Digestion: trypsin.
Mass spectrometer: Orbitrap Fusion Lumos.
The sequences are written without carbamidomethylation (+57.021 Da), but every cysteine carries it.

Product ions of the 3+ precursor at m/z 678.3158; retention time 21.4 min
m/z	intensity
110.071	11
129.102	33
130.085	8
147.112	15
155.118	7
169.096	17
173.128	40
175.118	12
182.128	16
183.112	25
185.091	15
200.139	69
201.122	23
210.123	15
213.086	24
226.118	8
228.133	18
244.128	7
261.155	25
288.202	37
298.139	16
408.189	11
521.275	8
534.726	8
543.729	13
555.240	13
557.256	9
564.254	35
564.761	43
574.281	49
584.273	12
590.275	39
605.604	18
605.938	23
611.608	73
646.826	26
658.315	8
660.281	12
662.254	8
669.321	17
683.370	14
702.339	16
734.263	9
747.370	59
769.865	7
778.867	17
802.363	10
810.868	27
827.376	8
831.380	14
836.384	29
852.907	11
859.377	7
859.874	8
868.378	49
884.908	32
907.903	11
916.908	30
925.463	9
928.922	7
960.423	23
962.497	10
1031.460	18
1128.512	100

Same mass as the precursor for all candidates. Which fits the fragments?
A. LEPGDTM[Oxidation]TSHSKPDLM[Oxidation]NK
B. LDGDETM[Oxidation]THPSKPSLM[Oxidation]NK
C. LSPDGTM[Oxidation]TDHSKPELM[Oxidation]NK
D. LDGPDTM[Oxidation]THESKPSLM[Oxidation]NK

LSPDGTM[Oxidation]TDHSKPELM[Oxidation]NK, candidate C.

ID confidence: 99%
Peak labels:
- imm(H), 110.071
- y1-H2O, 129.102
- y1-NH3, 130.085
- y1, 147.112
- a2, 173.128
- b2-H2O, 183.112
- b2, 201.122
- y2-NH3, 244.128
- y2, 261.155
- y3, 408.189
- y4, 521.275
- y16 3+, 611.608
- y11 2+, 658.315
- y6-CH4SO, 683.370
- y6, 747.370
- y14-CH4SO 2+, 778.867
- y14 2+, 810.868
- y15-CH4SO 2+, 836.384
- y15-H2O 2+, 859.377
- y15-NH3 2+, 859.874
- y15 2+, 868.378
- y16-CH4SO 2+, 884.908
- y16-H2O 2+, 907.903
- y16 2+, 916.908
- y17 2+, 960.423
- y8, 962.497
Apparently also in the isolation window: QVPAEEGAPTDNK [z=2] - b2 228.133, y5 574.281, y7 702.339, y8 831.380, y10 1031.460, y11 1128.512